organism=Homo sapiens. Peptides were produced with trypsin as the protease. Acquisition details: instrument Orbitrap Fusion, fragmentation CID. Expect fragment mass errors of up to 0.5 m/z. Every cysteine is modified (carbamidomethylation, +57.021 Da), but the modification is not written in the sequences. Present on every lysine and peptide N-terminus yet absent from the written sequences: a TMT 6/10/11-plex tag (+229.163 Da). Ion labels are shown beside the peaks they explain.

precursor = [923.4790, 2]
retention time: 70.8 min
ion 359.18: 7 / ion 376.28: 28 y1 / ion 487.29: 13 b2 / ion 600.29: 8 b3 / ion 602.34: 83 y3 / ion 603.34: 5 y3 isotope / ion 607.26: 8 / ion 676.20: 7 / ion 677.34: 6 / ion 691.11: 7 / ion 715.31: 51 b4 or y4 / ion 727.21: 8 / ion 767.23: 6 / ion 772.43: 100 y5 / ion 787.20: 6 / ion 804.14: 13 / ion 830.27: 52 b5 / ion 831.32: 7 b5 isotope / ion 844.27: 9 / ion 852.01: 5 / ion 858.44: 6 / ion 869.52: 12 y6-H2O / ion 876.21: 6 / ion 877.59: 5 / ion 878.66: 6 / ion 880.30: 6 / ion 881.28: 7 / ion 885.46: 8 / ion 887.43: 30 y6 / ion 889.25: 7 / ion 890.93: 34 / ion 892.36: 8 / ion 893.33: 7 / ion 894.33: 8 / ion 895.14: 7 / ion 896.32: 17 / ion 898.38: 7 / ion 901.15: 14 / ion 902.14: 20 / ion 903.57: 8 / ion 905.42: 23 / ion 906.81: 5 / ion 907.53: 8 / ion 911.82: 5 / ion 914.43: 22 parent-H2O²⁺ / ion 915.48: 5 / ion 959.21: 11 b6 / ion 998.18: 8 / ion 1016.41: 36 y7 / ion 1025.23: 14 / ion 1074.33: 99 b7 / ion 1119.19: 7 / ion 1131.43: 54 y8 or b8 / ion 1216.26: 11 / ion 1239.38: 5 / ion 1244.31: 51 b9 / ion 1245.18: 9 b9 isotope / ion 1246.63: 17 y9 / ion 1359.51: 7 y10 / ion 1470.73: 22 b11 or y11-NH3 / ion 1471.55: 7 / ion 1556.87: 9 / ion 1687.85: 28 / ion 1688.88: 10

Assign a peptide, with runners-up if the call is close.
EQLDDEDGLPEK (confidence 0.99)

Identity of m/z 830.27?
Assignment for m/z 830.27: b5, i.e. the first 5 residues (EQLDD), charge 1+.